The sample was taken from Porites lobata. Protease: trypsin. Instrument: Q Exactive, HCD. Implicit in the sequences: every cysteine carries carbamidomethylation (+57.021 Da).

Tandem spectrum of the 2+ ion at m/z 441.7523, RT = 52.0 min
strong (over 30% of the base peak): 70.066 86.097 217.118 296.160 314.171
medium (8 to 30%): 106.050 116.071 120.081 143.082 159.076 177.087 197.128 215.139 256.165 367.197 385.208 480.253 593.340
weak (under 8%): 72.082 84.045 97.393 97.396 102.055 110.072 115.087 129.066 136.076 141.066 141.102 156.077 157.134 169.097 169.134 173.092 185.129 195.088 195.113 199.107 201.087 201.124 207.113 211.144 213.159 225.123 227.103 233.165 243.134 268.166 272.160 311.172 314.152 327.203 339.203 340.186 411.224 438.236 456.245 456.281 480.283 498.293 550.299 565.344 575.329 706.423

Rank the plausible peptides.
EIAALAPPT (95%)

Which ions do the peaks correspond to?
imm(P) at 70.066; imm(E-H2O) at 84.045; imm(L/I) at 86.097; a1 at 102.055; internal-AA-CO at 115.087; internal-AP-CO at 141.102; internal-AA at 143.082; internal-IA-CO at 157.134; internal-AP at 169.097; internal-IA at 185.129; internal-PP at 195.113; y2-H2O at 199.107; a2 at 215.139; y2 at 217.118; b2-H2O at 225.123; b2 at 243.134; internal-IAA at 256.165; b3-H2O at 296.160; b3 at 314.171; internal-AALA at 327.203; b4-H2O at 367.197; b4 at 385.208; b5-H2O at 480.283; b5 at 498.293

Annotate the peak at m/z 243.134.
The signal at m/z 243.134 is annotated b2: the first 2 residues (EI), charge 1+.

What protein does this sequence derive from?
Beta-actin (PLOB_00043552, A0ABN8PJ18), residues 317 to 325.

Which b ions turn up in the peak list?
b2, b3, b4 and b5.

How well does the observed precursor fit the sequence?
Since the calculated m/z is 441.7502, the error works out to +4.8 ppm.